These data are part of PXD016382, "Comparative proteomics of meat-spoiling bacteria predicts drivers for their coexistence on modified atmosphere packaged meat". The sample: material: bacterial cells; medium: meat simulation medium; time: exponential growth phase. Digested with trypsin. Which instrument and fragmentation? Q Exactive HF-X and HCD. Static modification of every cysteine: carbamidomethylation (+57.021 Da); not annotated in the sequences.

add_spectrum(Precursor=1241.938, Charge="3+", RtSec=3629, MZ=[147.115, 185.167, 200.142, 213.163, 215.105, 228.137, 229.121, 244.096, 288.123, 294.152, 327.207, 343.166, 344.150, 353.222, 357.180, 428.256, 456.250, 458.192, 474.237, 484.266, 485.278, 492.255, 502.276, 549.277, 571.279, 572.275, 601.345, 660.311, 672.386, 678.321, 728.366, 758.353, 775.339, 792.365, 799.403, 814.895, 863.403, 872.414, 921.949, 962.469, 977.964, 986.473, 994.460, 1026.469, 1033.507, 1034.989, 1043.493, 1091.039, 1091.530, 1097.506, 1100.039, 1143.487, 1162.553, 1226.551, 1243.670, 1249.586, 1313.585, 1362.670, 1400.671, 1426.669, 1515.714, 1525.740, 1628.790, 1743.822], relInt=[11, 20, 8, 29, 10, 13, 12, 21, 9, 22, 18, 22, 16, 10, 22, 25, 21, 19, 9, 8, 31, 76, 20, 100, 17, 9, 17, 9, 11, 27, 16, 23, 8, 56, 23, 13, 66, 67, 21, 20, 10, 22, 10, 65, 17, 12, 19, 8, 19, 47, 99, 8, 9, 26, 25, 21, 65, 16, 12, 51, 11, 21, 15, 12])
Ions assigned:
| m/z | ion |
|---|---|
| 147.115 | y1+ +K |
| 294.152 | y2+ +M[+15.9949] |
| 492.255 | y4+ +PT |
| 549.277 | y5+ +G |
| 678.321 | y6+ +E |
| 792.365 | y7+ +N |
| 863.403 | y8+ +A |
| 1026.469 | y9+ +Y |
| 1097.506 | y10+ +A |
| 1226.551 | y11+ +E |
| 1313.585 | y12+ +S |
| 1426.669 | y13+ +I |
| 1525.740 | y14+ +V |
| 213.163 | b2+ +VL |
| 502.276 | b5+ +MSA |
| 601.345 | b6+ +V |
| 672.386 | b7+ +A |
| 1400.671 | b13+ |
| 1515.714 | b14+ +D |
| 758.353 | b14++ |
| 1628.790 | b15+ +L |
| 814.895 | b15++ |
| 1743.822 | b16+ +D |
| 872.414 | b16++ |
| 921.949 | b17++ +V |
| 986.473 | b18++ +E |
| 1043.493 | b19++ +N |
| 1100.039 | b20++ +L |
| 428.256 | y4-CH4SO+ |
| 485.278 | y5-CH4SO+ |
| 660.311 | y6-H2O+ |
| 728.366 | y7-CH4SO+ |
| 775.339 | y7-NH3+ |
| 799.403 | y8-CH4SO+ |
| 962.469 | y9-CH4SO+ |
| 1033.507 | y10-CH4SO+ |
| 1162.553 | y11-CH4SO+ |
| 1249.586 | y12-CH4SO+ |
| 1362.670 | y13-CH4SO+ |
| 484.266 | b5-H2O+ |
| 977.964 | b18-NH3++ |
| 1034.989 | b19-NH3++ |
| 1091.039 | b20-H2O++ |
| 1091.530 | b20-NH3++ |
| 185.167 | a2+ |
| 200.142 | internal-NL-CO |
| 215.105 | internal-DV |
| 228.137 | internal-NL |
| 229.121 | internal-DL |
| 244.096 | internal-EN |
| 288.123 | internal-SEA |
| 327.207 | internal-NLV |
| 343.166 | internal-VEN |
| 344.150 | internal-DLD |
| 357.180 | internal-ENL |
| 456.250 | internal-VENL |
| 458.192 | internal-DVEN |
Peptide: VLMSAVANAEHNYDLDVENLVISEAYANEGPTM[+15.9949]K 0.99
Elemental formula: C160H251N41O57S2; Theoretical neutral mass: 3722.7444 Da; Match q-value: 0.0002; Measured neutral mass: 3722.792 Da; Order taken from the database: V1-L2, M3-A5, N8-Y13, P31-T32